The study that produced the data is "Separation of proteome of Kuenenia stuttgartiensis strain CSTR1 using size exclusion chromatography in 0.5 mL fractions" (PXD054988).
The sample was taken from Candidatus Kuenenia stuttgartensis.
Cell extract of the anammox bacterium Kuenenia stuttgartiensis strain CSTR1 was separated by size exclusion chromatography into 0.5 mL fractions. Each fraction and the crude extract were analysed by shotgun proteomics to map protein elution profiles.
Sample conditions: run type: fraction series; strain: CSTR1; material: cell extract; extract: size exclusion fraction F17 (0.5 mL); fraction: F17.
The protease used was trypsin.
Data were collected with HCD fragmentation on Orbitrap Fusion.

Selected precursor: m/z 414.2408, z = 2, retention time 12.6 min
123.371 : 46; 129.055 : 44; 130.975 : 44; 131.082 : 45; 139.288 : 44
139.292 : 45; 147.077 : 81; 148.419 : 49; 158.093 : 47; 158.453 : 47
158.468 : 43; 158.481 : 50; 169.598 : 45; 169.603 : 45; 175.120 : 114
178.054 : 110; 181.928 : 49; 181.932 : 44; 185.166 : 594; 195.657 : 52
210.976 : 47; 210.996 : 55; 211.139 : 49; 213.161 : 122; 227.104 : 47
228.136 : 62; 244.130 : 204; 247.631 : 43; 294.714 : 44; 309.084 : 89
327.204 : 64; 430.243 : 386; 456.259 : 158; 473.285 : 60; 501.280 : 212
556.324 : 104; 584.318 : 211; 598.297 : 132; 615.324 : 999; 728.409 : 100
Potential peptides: {"VINAPASR": "99%"}
Intensity explained: 59% | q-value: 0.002 | Precursor neutral mass: 826.467 Da | Residues the ladder does not order: P5-S7
Annotated peaks: y1-NH3 158.093; y1 175.120; a2 185.166; b2 213.161; int IN 228.136; b3 327.204; y4 430.243; y5 501.280; y6-NH3 598.297; y6 615.324; y7 728.409